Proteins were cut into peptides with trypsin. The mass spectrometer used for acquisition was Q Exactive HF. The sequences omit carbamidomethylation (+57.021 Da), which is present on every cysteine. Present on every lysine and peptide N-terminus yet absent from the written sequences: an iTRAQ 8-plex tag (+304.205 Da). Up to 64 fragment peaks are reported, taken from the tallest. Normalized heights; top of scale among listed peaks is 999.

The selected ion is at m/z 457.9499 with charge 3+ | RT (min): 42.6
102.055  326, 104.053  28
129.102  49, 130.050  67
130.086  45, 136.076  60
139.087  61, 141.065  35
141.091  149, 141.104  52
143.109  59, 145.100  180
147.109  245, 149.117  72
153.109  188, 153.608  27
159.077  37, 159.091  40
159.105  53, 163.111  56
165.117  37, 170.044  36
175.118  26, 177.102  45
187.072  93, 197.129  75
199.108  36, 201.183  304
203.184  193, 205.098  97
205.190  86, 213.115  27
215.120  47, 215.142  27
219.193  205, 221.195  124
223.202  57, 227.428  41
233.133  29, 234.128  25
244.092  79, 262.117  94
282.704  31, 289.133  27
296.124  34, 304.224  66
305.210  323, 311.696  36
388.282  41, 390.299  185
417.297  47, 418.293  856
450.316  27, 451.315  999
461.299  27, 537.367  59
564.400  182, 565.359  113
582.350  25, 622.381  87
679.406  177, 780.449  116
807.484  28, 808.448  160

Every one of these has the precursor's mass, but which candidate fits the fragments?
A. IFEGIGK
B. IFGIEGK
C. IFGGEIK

Final answer: C, IFGGEIK.

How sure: near certain, 99%
Explained peaks:
102.055,imm(E)
244.092,internal GGE
262.117,internal FGG
282.704,y2++
305.210,intact tag
390.299,a1+
418.293,b1+
451.315,y1+
537.367,a2+
564.400,y2+
565.359,b2+
622.381,b3+
679.406,b4+
780.449,a5+
807.484,y5+
808.448,b5+